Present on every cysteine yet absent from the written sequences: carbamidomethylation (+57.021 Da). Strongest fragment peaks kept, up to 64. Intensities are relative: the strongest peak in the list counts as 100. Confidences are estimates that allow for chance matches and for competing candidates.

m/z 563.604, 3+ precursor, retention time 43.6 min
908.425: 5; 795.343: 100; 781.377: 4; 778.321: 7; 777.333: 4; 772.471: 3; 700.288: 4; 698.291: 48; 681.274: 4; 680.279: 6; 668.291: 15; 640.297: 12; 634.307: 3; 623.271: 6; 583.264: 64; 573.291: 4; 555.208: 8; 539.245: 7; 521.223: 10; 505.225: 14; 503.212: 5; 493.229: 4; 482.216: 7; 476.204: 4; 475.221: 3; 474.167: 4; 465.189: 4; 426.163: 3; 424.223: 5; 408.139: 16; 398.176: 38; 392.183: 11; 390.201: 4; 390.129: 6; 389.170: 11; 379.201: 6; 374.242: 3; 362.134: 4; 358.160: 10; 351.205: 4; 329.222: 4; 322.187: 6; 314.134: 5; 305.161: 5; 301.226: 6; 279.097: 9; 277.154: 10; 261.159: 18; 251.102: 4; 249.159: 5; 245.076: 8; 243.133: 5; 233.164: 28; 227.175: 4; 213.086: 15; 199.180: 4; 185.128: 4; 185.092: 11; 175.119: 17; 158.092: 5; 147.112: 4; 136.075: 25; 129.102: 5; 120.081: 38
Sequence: FIEDYLLPDTCFR
ID confidence: confident, 99%
Other possibilities: none in contention
Calculated monoisotopic mass: 1687.7916 Da | Matched intensity: 86% | Species: Homo sapiens | Measured neutral mass: 1687.790 Da | Order not shown by the fragments: F1-I2
Labelled peaks:
908.425: 5 "y7"; 795.343: 100 "y6"; 781.377: 4 "b6"; 778.321: 7 "y6-17"; 777.333: 4 "y6-18"; 772.471: 3 "?"; 700.288: 4 "?"; 698.291: 48 "y5"; 681.274: 4 "?"; 680.279: 6 "y5-18"; 668.291: 15 "b5"; 640.297: 12 "a5"; 634.307: 3 "?"; 623.271: 6 "?"; 583.264: 64 "y4"; 573.291: 4 "?"; 555.208: 8 "?"; 539.245: 7 "?"; 521.223: 10 "int. IEDY"; 505.225: 14 "b4"; 503.212: 5 "?"; 493.229: 4 "?"; 482.216: 7 "y3"; 476.204: 4 "?"; 475.221: 3 "?"; 474.167: 4 "int. PDTC"; 465.189: 4 "y3-17"; 426.163: 3 "?"; 424.223: 5 "?"; 408.139: 16 "int. EDY"; 398.176: 38 "y6^2"; 392.183: 11 "int. DYL"; 390.201: 4 "b3"; 390.129: 6 "int. EDY-18"; 389.170: 11 "y6-18^2"; 379.201: 6 "?"; 374.242: 3 "?"; 362.134: 4 "?"; 358.160: 10 "int. IED"; 351.205: 4 "?"; 329.222: 4 "?"; 322.187: 6 "y2"; 314.134: 5 "int. PDT"; 305.161: 5 "y2-17"; 301.226: 6 "?"; 279.097: 9 "int. DY"; 277.154: 10 "int. YL"; 261.159: 18 "b2"; 251.102: 4 "int. DY-28"; 249.159: 5 "int. YL-28"; 245.076: 8 "int. ED"; 243.133: 5 "int. IE"; 233.164: 28 "a2"; 227.175: 4 "int. LL"; 213.086: 15 "int. PD"; 199.180: 4 "int. LL-28"; 185.128: 4 "?"; 185.092: 11 "int. PD-28"; 175.119: 17 "y1"; 158.092: 5 "y1-17"; 147.112: 4 "?"; 136.075: 25 "Y immonium"; 129.102: 5 "?"; 120.081: 38 "F immonium"

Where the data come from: Sample organism: Homo sapiens. Experimental condition: run type: fraction series; strain: HCCLM3; material: cells; health: hepatocellular carcinoma; method: Q Exactive, data-dependent LC-MS/MS. Fragmentation was done with HCD.